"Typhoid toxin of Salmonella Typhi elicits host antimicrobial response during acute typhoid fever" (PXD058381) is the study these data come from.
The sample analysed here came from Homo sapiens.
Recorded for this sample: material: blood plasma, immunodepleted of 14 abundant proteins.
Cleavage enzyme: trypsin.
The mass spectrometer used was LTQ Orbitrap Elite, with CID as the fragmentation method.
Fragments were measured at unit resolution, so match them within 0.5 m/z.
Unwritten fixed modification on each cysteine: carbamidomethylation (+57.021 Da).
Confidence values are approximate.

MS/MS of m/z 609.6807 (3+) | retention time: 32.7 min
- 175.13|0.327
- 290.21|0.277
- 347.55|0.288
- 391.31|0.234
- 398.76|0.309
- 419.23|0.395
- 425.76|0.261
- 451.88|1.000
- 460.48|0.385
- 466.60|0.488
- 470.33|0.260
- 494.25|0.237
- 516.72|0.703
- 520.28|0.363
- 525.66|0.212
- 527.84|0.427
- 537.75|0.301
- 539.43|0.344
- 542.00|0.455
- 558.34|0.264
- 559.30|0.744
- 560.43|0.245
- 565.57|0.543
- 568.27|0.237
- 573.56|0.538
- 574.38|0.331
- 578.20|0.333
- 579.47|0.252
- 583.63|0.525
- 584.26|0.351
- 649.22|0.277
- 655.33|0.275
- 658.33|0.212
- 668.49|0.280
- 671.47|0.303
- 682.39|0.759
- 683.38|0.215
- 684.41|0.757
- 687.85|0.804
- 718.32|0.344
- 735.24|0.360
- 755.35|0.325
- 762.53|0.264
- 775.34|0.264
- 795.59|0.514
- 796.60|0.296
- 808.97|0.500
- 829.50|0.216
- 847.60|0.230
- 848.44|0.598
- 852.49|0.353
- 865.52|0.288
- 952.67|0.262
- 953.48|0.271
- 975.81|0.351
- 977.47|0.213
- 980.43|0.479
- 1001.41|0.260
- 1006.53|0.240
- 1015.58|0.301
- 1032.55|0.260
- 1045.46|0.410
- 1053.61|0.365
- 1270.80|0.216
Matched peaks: [(175.13, "y1+"), (347.55, "y3+"), (460.48, "y4+"), (470.33, "b4+"), (516.72, "y9++"), (525.66, "y14+++"), (559.30, "y5+"), (560.43, "y5+ 13C"), (573.56, "y10++"), (682.39, "b6+"), (683.38, "b6+ 13C"), (684.41, "b12++"), (795.59, "b7+"), (796.60, "b7+ 13C"), (829.50, "y7-H2O+"), (847.60, "y7+"), (852.49, "b8+"), (975.81, "y8+"), (1032.55, "y9+")]
Leading candidate: RPSEIVIGQCKVIATR
Posterior probability: 99%
Formula: C78H139N25O23S
Monoisotopic mass: 1826.0196 Da
Matched intensity: 32%
Bond coverage: 10 of 15
Protein: Histidine-rich glycoprotein (HRG, P04196)
Protein positions: 96-111
Protein's organism: Homo sapiens
Stretches of unproven order: R1-P2, S3-E4, I5-V6, C10-K11, A14-T15